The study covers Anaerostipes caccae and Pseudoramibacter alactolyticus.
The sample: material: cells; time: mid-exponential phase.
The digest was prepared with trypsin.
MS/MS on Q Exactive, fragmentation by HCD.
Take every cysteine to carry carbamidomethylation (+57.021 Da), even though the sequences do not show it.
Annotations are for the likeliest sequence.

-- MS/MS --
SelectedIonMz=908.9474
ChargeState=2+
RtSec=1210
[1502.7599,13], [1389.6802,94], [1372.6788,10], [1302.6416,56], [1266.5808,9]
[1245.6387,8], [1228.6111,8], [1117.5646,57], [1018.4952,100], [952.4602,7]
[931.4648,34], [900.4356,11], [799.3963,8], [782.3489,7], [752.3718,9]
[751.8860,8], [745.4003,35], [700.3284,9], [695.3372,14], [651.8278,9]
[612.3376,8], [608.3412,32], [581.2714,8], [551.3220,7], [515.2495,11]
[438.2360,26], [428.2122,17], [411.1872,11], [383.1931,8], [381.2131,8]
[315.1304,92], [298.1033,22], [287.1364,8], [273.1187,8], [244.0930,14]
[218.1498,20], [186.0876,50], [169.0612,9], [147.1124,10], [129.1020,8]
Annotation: {"147.11": "y1+", "218.15": "y2+", "381.21": "y3+", "438.24": "y4+", "551.32": "y5+", "608.34": "y6+", "745.40": "y7+", "931.46": "y9+", "1018.50": "y10+", "1117.56": "y11+", "1245.64": "y12+", "1302.64": "y13+", "651.83": "y13++", "1389.68": "y14+", "695.34": "y14++", "1502.76": "y15+", "751.89": "y15++", "186.09": "b2+", "315.13": "b3+", "428.21": "b4+", "515.25": "b5+", "700.33": "b7+", "799.40": "b8+", "1266.58": "b13+", "129.10": "y1-H2O+", "1228.61": "y12-NH3+", "169.06": "b2-NH3+", "298.10": "b3-NH3+", "411.19": "b4-NH3+", "287.14": "a3+", "900.44": "precursor-NH3++", "244.09": "internal-NE", "273.12": "internal-SGQ"}
Potential peptides:
1) ANELSGQVSGEHGIGYAK (confidence 99%)
Explained intensity: 94% | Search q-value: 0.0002 | From protein: Glycolate oxidase, subunit GlcD (ANACAC_01353, B0MCR1) | Species: Anaerostipes caccae | Observed mass: 1815.880 Da